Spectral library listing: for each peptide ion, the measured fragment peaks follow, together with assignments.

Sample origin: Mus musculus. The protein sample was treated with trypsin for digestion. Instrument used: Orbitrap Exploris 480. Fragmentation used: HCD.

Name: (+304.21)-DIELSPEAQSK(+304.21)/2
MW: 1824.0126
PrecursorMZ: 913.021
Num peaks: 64
175.1200 14
179.1710 13
185.1046 8
230.1716 29
232.1783 10
233.1817 14
239.1520 13
305.2162 20 cleaved tag
376.2541 23
388.2907 15
394.2657 15
420.2442 58 b1
427.1532 8
451.3232 39 y1
502.1990 10
533.3298 25 b2
538.3559 31 y2
592.3437 24
634.3780 14 a3
649.3875 8 y3-NH3
650.3850 16
662.3718 46 b3
666.4149 14 y3
671.3492 9
672.3339 24
674.3076 8
674.3425 27
689.3614 9
721.3544 30
730.3597 100
737.4525 23 y4
739.3658 69
742.4619 17
747.4025 10
749.4026 25
751.8701 7
760.3784 27
771.3597 22
775.4570 36 b4
828.3497 11
862.4909 34 b5
892.0335 20
892.5343 28
905.0206 17
963.5487 35 y6
964.5511 50
977.5206 11
1051.5837 20
1084.4674 12
1089.5896 25
1105.5792 17
1164.6700 14
1204.6427 15
1293.7156 11
1406.8022 7
1621.9240 20
1622.9202 26
1647.8988 15
1651.8971 8
1653.8954 8
1664.9084 18
1665.9070 21
1668.9044 22
1670.9193 31
Match confidence: 99%

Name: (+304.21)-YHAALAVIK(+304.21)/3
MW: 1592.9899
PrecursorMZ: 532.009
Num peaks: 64
120.0692 5
120.0813 70
136.0763 43 immonium Y
143.0821 6
147.1135 5
156.0775 10
158.0931 12
159.0921 7
167.0936 6
175.1197 62
175.1564 6
187.1449 8
194.6484 6
209.1044 6
230.1712 34
232.1775 6
233.1813 12
235.1199 7
272.1729 5
288.2043 10
289.1764 21
290.1857 5
303.1730 74 b2++
303.2003 6
305.2153 70 cleaved tag
324.6950 8
338.6921 57 b3++
362.2379 10
374.2110 53 b4++
376.2523 5
388.2896 34
390.3059 11
391.3092 13
392.2477 7
404.2855 11
406.2500 7
416.7563 6
417.2574 8
418.3003 71
419.2590 18
420.2433 5
425.2639 12
425.8050 5
430.7527 13 b5++
433.2760 6
440.2846 9 a1
442.2765 10
451.3217 100 y1
452.2857 6
454.8775 7
461.3060 15
466.2721 10 b6++
468.2798 47 b1
504.3487 28
504.3914 6
540.3412 14
548.3766 18
564.4070 30 y2
605.3398 14 b2
663.4759 10 y3
676.3798 9 b3
734.5140 7 y4
908.4670 7
909.4707 14
Match confidence: 99%

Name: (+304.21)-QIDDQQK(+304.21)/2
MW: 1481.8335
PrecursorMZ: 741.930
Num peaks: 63
123.5450 10
149.0462 12
161.5187 9
162.6315 9
173.1510 12
188.6364 9
201.6281 9
205.5992 9
211.7602 8
226.6128 22
228.1427 10
230.1721 63
233.1820 26
247.8789 10
248.1955 11
299.0636 15
304.8119 9
305.2161 59 cleaved tag
327.6509 9
388.2911 12
390.9565 11
392.2526 11
405.2810 28 a1
419.0748 10
433.2759 79 b1
436.7250 9
451.3225 59 y1
468.9005 11
498.6763 9
506.7397 10
533.2916 10
546.3615 25 b2
554.4520 9
570.8065 11
578.6389 10
579.3823 38 y2
628.8159 13
661.3873 65 b3
670.8374 10
690.4155 16 y3-NH3
707.4414 48 y3
733.4194 12 precursor-NH3++
776.4158 100 b4
822.4694 36 y4
904.4752 35 b5
937.5005 38 y5
1004.5446 11 a6
1025.3541 11
1032.5359 31 b6
1033.5242 13
1050.5857 21 y6
1099.5675 14
1178.6459 24
1253.6852 35
1305.7106 14
1309.7042 11
1311.7053 13
1321.7102 21
1322.7122 50
1325.7209 47
1326.7283 82
1327.7301 96
1455.9271 11
Match confidence: 99%

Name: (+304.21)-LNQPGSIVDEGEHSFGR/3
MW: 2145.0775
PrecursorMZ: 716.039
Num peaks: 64
120.0816 5 immonium F
155.0826 13 internal PG
173.1297 7 internal SI-CO
175.1202 13 y1
195.6563 6
201.1246 3 internal SI
214.1202 9
224.1046 22 internal PGS-H2O
225.0997 4 internal HS
226.0839 4
230.1721 4
232.1422 6 y2
242.1153 22 internal PGS
266.6762 9
275.1897 8
302.1556 7 y5++
305.2162 13 cleaved tag
309.1941 5
327.2047 5
330.7061 9
337.1892 5
355.1999 3 internal PGSI
379.2115 9 y3
390.3061 7 a1
418.3014 32 b1
420.2359 4
425.2280 3
450.7044 4 y8-H2O++
451.3228 7
459.7103 4 y8++
466.2443 20 y4
504.3506 4 a2
517.2237 4 y9++
532.3456 50 b2
549.3724 14
552.3733 4
566.7590 4 y10++
603.3040 28 y5
632.4100 19 a3
643.3781 7 b3-NH3
644.4039 4
659.4012 4
660.4050 100 b3
732.3457 5 y6
789.3694 33 y7
814.4808 9 b5
866.4775 4
873.5184 6 a6
883.5026 22 b6-H2O
900.4018 8 y8-H2O
901.5133 23 b6
918.4127 37 y8
1014.5995 4 b7
1015.4294 5 y9-H2O
1016.4157 5 y9-NH3
1033.4406 59 y9
1114.4973 3 y10-H2O
1115.4929 3 y10-NH3
1132.5098 52 y10
1245.5936 12 y11
1271.6754 3
1332.6274 8 y12
1389.6492 10 y13
1486.7029 14 y14
Match confidence: 99%